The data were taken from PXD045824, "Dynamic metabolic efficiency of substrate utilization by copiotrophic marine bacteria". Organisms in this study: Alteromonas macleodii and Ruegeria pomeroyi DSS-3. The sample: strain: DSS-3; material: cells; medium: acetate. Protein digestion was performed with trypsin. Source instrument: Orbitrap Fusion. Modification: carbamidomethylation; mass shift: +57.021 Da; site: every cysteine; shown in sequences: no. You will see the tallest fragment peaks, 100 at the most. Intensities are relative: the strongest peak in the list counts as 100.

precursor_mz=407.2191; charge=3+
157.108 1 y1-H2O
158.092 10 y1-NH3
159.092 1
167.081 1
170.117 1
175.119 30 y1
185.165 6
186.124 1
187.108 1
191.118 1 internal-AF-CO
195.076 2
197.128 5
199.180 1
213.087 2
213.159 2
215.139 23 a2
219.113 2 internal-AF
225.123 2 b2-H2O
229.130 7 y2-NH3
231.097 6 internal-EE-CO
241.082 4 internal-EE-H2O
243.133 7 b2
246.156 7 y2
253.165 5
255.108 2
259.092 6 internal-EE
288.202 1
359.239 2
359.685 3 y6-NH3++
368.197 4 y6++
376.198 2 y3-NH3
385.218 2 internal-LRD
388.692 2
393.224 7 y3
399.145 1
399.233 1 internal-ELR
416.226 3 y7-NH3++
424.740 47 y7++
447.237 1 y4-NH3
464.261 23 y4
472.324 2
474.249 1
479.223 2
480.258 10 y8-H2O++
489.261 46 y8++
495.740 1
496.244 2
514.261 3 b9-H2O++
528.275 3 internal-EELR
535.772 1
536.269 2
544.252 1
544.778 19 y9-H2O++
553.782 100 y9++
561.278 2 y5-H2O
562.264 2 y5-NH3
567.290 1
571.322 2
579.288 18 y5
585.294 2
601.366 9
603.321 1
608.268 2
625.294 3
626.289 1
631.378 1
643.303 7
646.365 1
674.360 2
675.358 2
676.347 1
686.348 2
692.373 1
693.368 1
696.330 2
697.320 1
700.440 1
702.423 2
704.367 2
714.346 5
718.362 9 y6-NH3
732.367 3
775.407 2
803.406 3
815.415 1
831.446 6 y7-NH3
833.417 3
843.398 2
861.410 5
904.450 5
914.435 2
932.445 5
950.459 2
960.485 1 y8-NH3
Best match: IEELRDAFAR (0.99)
Modifications: none | Molecular formula: C53H86N16O17 | Calculated monoisotopic mass: 1218.6357 Da | Explained intensity: 76% | Cleavages seen: 9 of 9 | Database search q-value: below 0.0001 | Protein: Oligopeptide ABC transporter, periplasmic oligopeptide-binding protein (SPO1210, Q5LU48) | Protein's organism: Ruegeria pomeroyi